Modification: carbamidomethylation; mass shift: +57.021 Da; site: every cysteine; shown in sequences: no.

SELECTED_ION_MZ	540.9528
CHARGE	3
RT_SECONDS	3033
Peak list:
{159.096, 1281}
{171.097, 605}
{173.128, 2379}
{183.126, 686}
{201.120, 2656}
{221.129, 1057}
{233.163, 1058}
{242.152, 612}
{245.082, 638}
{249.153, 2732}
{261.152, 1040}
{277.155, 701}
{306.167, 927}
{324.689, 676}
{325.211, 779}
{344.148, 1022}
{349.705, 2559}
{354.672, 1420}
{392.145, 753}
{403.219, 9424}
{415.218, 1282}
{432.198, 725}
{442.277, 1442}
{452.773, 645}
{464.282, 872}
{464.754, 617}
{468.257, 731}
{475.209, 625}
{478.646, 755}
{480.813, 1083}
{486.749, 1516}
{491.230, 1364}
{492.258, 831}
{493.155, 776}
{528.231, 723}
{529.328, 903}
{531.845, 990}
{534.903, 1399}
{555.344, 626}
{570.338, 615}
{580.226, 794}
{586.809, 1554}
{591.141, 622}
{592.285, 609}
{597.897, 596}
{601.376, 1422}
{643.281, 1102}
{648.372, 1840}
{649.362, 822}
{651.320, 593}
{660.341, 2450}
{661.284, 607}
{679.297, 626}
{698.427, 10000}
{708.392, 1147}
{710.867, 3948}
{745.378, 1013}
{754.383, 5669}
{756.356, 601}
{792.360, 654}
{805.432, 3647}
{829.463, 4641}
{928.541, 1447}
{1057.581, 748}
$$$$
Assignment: ISTFDEVMPALNRK
How sure: very strong
Also possible: none found
Modifications: none | Intensity explained: 39% | Bond coverage: 9 of 13 | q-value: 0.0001 | Neutral mass: 1619.837 Da | Residues whose order the peaks leave open: A10-K14
Identified fragments: y6 = 698.427, y13++ = 754.383, y7 = 829.463, y12++ = 710.867, b2 = 201.120, y11++ = 660.341, a2 = 173.128, y10++ = 586.809, y8 = 928.541, y5 = 601.376, y13-H2O++ = 745.378, internal-FDE = 392.145, y9 = 1057.581

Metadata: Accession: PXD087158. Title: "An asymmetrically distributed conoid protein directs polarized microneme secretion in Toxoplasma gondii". Source species: Toxoplasma gondii ME49. Experimental condition: extract: streptavidin enrichment of biotinylated proteins, in-gel tryptic digest. Proteins were subjected to digestion with trypsin.